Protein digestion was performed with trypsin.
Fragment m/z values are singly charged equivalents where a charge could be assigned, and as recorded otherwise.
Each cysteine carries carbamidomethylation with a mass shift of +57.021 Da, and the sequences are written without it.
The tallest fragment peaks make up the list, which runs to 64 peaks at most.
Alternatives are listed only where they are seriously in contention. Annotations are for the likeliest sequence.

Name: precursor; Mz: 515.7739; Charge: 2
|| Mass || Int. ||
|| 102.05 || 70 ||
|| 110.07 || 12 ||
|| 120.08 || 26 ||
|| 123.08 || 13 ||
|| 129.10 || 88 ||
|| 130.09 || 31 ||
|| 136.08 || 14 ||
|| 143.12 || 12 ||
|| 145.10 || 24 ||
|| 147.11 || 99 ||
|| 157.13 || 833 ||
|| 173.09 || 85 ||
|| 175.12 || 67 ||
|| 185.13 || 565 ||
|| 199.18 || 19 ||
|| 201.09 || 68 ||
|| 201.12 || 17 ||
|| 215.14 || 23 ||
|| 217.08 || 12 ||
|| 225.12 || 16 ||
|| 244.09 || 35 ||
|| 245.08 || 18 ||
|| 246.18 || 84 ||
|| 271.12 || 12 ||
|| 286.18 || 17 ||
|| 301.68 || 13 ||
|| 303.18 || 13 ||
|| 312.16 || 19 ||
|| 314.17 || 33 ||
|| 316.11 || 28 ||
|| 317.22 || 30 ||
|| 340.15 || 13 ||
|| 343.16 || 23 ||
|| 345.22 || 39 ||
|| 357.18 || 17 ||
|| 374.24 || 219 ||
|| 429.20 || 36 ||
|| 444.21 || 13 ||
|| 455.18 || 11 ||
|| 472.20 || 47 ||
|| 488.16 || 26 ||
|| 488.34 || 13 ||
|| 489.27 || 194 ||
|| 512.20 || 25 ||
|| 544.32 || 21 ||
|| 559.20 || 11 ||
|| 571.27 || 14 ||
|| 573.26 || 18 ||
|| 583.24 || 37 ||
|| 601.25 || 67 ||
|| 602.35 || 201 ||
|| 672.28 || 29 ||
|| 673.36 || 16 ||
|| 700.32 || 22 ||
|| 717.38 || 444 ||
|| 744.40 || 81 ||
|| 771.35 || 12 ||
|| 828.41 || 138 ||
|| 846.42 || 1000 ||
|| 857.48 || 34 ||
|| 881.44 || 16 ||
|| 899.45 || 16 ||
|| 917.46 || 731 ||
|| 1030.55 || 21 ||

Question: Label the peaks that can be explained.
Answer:
m/z 147.11: y1+
m/z 246.18: y2+
m/z 317.22: y3+
m/z 374.24: y4+
m/z 489.27: y5+
m/z 602.35: y6+
m/z 301.68: y6++
m/z 717.38: y7+
m/z 846.42: y8+
m/z 917.46: y9+
m/z 185.13: b2+
m/z 314.17: b3+
m/z 429.20: b4+
m/z 129.10: y1-H2O+
m/z 130.09: y1-NH3+
m/z 828.41: y8-H2O+
m/z 899.45: y9-H2O+
m/z 157.13: a2+
m/z 286.18: a3+
m/z 173.09: AE-CO internal
m/z 201.09: AE internal
m/z 217.08: ED-CO internal
m/z 244.09: DGA internal
m/z 245.08: ED internal
m/z 316.11: AED internal
m/z 343.16: DGAV internal
m/z 357.18: IDGA internal
m/z 102.05: immonium E

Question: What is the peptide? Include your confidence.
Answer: LAEDIDGAVK
How sure: very high, 99%

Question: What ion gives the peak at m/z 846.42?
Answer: The ion y8+ accounts for m/z 846.42: the last 8 residues (EDIDGAVK), charge 1+.

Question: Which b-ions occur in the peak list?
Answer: b2, b3 and b4.